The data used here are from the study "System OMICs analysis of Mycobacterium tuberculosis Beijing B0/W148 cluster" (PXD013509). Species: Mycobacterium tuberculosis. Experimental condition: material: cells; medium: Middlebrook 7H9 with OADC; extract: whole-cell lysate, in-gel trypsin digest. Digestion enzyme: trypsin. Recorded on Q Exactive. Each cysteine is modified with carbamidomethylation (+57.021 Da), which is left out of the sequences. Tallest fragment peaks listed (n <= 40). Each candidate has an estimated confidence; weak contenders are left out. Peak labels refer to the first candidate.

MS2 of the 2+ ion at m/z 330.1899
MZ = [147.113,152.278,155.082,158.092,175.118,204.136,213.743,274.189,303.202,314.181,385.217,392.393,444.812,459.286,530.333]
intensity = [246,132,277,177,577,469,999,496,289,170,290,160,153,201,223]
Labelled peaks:
147.113 → y1
204.136 → y2
303.202 → y3
459.286 → y5
530.333 → y6
Interpretation: EAGVVGK
Probability: 99%
Modified residues: none; Error: +0.4 ppm; Share of listed intensity explained: 29%; Bonds covered: 5 of 6; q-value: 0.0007; Neutral mass: 658.365 Da